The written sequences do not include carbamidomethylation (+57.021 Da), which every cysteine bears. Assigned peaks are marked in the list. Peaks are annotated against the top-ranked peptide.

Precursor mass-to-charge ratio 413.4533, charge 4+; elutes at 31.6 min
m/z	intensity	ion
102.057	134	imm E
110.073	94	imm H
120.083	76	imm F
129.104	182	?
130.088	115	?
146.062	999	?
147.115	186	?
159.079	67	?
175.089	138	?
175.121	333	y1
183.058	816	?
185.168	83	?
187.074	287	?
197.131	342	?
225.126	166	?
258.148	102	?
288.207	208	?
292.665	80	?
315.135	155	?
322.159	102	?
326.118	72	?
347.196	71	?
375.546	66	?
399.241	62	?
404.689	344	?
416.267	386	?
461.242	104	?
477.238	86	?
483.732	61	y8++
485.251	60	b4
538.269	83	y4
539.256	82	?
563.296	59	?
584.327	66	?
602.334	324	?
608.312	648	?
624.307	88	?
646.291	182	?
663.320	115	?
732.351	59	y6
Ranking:
1. AREQAESFGHSFER 90%
PTMs: none; Elemental formula: C70H103N23O24; Theoretical neutral mass: 1649.7546 Da; Explained intensity: 12%; Protein match: Endoribonuclease YbeY (rnrY, A0A1D2KAJ2); Protein positions: 104-117; Taxon: Brochothrix thermosphacta; Residues the ladder does not order: A1-Q4, A5-E6, S7-F8, G9-H10, S11-E13

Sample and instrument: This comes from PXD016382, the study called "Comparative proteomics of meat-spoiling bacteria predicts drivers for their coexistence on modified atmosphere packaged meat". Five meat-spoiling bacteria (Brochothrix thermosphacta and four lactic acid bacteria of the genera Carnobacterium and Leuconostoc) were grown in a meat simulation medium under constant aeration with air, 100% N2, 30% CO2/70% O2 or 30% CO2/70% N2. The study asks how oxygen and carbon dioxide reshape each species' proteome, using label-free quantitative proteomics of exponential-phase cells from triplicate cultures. The sample: material: bacterial cells; medium: meat simulation medium; time: exponential growth phase. The digestion used trypsin. Note that the data were acquired on Q Exactive HF-X with HCD fragmentation.